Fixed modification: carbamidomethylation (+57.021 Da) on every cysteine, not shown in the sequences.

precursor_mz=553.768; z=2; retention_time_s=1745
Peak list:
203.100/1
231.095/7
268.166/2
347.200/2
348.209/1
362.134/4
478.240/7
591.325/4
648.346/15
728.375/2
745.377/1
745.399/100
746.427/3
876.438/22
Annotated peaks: y3 +ATR = 347.200; y4 +M = 478.240; y5 +L = 591.325; y6 +G = 648.346; y7 +P = 745.399; y8 +M = 876.438; b2 +TE = 231.095; b3 +M = 362.134; y7-NH3 = 728.375; a2 = 203.100
ID: TEMPGLMATR
Confidence in the match: 99%
Not ruled out: none
Elemental formula: C45H79N13O15S2 | Theoretical neutral mass: 1105.5260 Da | Share of listed intensity explained: 96% | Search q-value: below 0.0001 | Source protein: Adenosylhomocysteinase (ahcY, Q9ABH0) | Location: 24-33 | Protein's organism: Caulobacter vibrioides | Observed mass: 1105.521 Da | Peptide ends: one end was not made by the enzyme

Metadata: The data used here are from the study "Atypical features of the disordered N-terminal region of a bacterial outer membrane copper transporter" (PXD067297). Species of origin: Caulobacter vibrioides NA1000. Sample details: strain: NA1000; medium: PYE. Digestion of the proteins employed trypsin. MS instrument: timsTOF Pro.